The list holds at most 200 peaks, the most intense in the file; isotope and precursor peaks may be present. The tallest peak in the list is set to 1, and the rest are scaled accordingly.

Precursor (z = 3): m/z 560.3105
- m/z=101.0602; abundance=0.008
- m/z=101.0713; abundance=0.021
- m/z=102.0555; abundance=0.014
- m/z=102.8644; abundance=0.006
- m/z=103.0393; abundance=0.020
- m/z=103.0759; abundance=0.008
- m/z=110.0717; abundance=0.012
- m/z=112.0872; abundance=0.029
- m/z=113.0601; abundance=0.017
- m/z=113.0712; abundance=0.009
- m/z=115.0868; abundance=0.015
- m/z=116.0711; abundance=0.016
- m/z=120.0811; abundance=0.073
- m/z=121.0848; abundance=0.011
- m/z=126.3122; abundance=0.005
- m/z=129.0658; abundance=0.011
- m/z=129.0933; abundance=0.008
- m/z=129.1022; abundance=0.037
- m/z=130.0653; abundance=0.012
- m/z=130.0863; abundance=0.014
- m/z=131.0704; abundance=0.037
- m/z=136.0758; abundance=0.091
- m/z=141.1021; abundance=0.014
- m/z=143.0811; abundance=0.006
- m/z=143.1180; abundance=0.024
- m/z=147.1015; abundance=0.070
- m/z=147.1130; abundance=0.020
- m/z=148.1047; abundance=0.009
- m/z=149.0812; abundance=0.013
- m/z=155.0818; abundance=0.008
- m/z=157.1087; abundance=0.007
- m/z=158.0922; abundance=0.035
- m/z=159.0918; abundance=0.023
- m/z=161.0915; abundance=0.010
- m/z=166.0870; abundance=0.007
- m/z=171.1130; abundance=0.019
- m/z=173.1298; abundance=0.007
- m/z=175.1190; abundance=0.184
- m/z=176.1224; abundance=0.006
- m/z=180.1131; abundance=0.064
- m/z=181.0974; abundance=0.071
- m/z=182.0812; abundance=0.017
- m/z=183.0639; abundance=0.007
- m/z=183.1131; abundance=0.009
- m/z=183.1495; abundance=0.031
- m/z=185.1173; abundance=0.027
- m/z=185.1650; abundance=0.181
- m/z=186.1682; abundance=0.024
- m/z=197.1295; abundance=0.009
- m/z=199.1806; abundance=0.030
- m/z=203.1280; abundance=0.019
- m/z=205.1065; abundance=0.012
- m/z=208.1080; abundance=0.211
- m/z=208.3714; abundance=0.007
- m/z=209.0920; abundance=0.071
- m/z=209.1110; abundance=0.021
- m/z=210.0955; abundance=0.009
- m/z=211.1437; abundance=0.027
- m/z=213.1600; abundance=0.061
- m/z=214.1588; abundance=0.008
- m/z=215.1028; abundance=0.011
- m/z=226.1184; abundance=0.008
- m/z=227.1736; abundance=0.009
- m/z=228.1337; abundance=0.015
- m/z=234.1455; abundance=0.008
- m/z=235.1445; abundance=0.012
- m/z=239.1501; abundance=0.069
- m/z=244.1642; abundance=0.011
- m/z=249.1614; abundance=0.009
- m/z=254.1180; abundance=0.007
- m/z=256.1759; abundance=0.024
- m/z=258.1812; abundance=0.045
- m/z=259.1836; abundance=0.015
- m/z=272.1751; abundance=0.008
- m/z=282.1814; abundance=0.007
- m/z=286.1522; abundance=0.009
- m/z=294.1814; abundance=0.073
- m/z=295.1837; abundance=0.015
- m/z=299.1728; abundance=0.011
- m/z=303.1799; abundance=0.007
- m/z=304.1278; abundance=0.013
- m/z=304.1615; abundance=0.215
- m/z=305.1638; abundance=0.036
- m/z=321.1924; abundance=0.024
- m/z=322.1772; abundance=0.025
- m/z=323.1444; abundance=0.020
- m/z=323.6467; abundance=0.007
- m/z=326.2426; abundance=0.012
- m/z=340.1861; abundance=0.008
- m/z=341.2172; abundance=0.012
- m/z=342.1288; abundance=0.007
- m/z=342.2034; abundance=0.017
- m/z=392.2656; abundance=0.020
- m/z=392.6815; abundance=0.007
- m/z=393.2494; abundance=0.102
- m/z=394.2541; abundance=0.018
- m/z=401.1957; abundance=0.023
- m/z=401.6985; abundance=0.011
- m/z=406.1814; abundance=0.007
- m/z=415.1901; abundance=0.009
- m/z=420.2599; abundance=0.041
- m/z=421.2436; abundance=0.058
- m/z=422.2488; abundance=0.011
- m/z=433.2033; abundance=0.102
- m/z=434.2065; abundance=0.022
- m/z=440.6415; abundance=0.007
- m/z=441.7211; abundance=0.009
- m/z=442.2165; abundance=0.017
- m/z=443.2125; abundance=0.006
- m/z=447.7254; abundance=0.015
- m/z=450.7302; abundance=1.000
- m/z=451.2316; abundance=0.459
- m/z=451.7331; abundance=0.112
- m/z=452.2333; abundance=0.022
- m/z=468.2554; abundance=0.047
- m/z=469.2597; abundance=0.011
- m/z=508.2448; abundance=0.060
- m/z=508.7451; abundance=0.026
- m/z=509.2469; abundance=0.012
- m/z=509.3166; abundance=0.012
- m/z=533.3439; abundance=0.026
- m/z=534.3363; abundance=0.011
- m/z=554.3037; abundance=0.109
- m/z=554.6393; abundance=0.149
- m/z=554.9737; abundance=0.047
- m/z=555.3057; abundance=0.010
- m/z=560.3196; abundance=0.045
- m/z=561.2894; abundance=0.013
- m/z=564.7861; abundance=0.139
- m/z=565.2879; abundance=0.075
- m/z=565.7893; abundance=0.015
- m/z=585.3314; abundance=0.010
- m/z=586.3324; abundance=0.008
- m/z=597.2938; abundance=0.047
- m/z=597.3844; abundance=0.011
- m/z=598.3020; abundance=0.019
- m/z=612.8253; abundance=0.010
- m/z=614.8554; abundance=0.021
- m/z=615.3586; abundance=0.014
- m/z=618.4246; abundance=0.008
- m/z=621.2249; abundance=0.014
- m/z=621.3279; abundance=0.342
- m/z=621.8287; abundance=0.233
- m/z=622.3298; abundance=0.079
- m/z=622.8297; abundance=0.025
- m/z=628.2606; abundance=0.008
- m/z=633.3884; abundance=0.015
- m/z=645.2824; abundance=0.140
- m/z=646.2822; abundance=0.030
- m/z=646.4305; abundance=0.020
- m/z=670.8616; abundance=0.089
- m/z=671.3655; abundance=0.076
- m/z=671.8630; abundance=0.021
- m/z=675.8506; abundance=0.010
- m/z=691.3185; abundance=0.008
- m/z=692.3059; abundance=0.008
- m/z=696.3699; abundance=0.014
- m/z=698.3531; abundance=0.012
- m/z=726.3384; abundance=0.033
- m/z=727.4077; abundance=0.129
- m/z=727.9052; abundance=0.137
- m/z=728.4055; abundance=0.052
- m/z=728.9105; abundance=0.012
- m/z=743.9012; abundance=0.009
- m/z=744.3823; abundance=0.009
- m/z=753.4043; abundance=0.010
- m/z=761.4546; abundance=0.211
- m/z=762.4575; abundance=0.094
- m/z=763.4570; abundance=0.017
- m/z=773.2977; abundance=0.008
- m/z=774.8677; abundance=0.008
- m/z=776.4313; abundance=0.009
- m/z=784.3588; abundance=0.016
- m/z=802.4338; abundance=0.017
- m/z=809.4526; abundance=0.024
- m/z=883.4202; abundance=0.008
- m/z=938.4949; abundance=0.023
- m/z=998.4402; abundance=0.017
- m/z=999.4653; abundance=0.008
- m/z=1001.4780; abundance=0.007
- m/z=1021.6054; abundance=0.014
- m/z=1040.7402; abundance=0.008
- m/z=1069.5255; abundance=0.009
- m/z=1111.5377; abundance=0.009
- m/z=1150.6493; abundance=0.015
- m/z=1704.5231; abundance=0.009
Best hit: QPLVLLDVRPDEER, 99%
Formula: C73H123N21O24
Theoretical neutral mass: 1677.9050 Da
Backbone bonds with an ion: 11 of 13
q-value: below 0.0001
Source protein: Uncharacterized protein (CHLRE_17g718750v5, A0A2K3CQ70)
Residues: 532-545
Taxon: Chlamydomonas reinhardtii
Residues whose order the peaks leave open: Q1-P2, P10-D11
Interpreted peaks: 450.7302 -> y7 2+ | 451.2316 -> y7 2+ iso1 | 621.3279 -> y10 2+ | 621.8287 -> y10 2+ iso1 | 304.1615 -> y2 | 761.4546 -> b7-H2O | 208.1080 -> b2-H2O | 175.1190 -> y1 | 185.1650 -> LV-CO internal | 554.6393 -> precursor-H2O 3+ iso1 | 645.2824 -> y5 | 564.7861 -> y9 2+ | 727.9052 -> y12 2+ iso1 | 727.4077 -> y12 2+ | 451.7331 -> y7 2+ iso2 | 554.3037 -> precursor-H2O 3+ | 433.2033 -> y3 | 762.4575 -> b7-H2O iso1 | 670.8616 -> y11 2+ | 622.3298 -> y10 2+ iso2 | 671.3655 -> y11 2+ iso1 | 565.2879 -> y9 2+ iso1 | 209.0920 -> b2-NH3 | 213.1600 -> LV internal | 508.2448 -> y8 2+ | 421.2436 -> b4-NH3 | 728.4055 -> y12 2+ iso2 | 554.9737 -> precursor-H2O 3+ iso2 | 468.2554 -> DVRP internal | 420.2599 -> b4-H2O | 305.1638 -> y2 iso1 | 158.0922 -> y1-NH3 | 183.1495 -> PL-CO internal | 199.1806 -> LL-CO internal | 646.2822 -> y5 iso1 | 112.0872 -> Imm-R-NH3 | 211.1437 -> PL internal | 508.7451 -> y8 2+ iso1 | 533.3439 -> b5-H2O | 622.8297 -> y10 2+ iso3 | 322.1772 -> b3-NH3 | 321.1924 -> b3-H2O | 186.1682 -> LV-CO internal iso1 | 256.1759 -> VR internal | 401.1957 -> y6 2+ | 434.2065 -> y3 iso1 | 452.2333 -> y7 2+ iso3 | 671.8630 -> y11 2+ iso2 | 614.8554 -> b11-H2O 2+ | 209.1110 -> b2-H2O iso1 | 101.0713 -> a1 | 323.1444 -> y5 2+ | 646.4305 -> b6-H2O | 342.2034 -> LLD internal | 763.4570 -> b7-H2O iso2 | 442.2165 -> y7-NH3 2+ | 784.3588 -> y6-NH3 | 565.7893 -> y9 2+ iso2 | 615.3586 -> b11-H2O 2+ iso1 | 102.0555 -> Imm-E | 728.9105 -> y12 2+ iso3 | 509.2469 -> y8 2+ iso2 | 326.2426 -> LVL internal | 422.2488 -> b4-NH3 iso1 | 215.1028 -> DV internal | 469.2597 -> DVRP internal iso1 | 401.6985 -> y6 2+ iso1 | 555.3057 -> precursor-H2O 3+ iso3 | 415.1901 -> y3-H2O | 441.7211 -> y7-H2O 2+ | 227.1736 -> LL internal | 286.1522 -> y2-H2O | 743.9012 -> b13-H2O 2+ | 210.0955 -> b2-NH3 iso1 | 1111.5377 -> y9-NH3 | 883.4202 -> y7-NH3 | 226.1184 -> b2 | 628.2606 -> y5-NH3 | 392.6815 -> y6-NH3 2+ | 342.1288 -> PDE internal | 323.6467 -> y5 2+ iso1 | 157.1087 -> y1-H2O | 176.1224 -> y1 iso1

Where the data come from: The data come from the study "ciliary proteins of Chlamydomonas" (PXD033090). Taxon: Chlamydomonas reinhardtii. The study asks how different transition zone proteins control the protein composition of cilia in Chlamydomonas reinhardtii. Cilia were isolated from wild type and three transition zone mutants (tctn1, cep290, nphp4) and profiled by label-free proteomics. Recorded for this sample: strain: 21gr (CC-1690, mt+); genotype: wild type; material: cilia. The enzyme used for digestion was trypsin. Instrument: Q Exactive HF; fragmentation: HCD.